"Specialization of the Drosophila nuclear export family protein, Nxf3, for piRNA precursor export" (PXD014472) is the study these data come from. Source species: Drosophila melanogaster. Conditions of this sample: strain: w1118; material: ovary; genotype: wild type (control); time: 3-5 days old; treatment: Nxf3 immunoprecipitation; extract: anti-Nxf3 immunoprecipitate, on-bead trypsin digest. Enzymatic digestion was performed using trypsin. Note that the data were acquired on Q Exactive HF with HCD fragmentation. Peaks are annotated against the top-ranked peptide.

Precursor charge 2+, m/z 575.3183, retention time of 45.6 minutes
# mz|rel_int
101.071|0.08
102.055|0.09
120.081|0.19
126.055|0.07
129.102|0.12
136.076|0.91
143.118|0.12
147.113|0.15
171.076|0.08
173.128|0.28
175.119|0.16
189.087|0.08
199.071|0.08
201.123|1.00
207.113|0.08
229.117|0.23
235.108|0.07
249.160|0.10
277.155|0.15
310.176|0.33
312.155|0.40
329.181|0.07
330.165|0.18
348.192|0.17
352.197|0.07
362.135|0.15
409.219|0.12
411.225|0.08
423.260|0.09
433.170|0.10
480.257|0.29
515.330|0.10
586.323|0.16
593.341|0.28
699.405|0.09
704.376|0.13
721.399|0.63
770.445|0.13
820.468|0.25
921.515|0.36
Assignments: 175.119 -> y1, 409.219 -> y3, 480.257 -> y4, 593.341 -> y5, 721.399 -> y6, 820.468 -> y7, 921.515 -> y8, 229.117 -> b2, 330.165 -> b3, 704.376 -> y6-NH3, 312.155 -> b3-H2O, 411.225 -> b4-H2O, 201.123 -> a2, 207.113 -> int. AY-CO, 235.108 -> int. AY, 329.181 -> int. TVQ, 348.192 -> int. IAY, 101.071 -> immonium Q, 136.076 -> immonium Y
Ranking:
* DITVQIAYAR (prob. 99%)
Mods: none; Formula: C51H84N14O16; Backbone bonds with an ion: 7 of 9; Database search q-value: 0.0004; Precursor neutral mass: 1148.622 Da
Apparently also in the isolation window: ESYAIYIYK [z=2] - 147.113 -> y1, 310.176 -> y2, 423.260 -> y3, 586.323 -> y4, 699.405 -> y5, 770.445 -> y6